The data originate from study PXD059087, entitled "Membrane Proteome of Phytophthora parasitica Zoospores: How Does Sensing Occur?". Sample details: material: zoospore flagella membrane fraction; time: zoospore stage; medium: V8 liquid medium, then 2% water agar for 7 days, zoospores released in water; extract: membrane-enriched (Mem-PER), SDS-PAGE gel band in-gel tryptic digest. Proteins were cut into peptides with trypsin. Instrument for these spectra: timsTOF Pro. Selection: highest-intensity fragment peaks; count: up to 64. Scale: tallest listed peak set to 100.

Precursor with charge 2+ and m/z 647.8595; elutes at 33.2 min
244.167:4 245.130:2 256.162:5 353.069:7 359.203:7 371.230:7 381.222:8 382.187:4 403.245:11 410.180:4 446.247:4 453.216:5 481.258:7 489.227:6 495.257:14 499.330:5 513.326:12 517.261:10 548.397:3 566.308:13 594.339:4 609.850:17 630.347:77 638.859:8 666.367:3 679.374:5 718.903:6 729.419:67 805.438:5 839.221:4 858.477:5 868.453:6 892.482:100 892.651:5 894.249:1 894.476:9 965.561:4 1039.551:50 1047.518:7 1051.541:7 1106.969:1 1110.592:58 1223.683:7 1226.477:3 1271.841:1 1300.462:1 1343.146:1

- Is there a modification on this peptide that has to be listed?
  No modification to report.

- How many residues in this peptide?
  The peptide has 12 residues.

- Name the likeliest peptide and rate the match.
  ALAFYVLSADPK (99%)

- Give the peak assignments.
  244.167 y2
256.162 b3
371.230 int. VLSA
517.261 y5
566.308 b5
630.347 y6
638.859 precursor-H2O++
729.419 y7
892.482 y8
1039.551 y9
1051.541 b10
1110.592 y10
1223.683 y11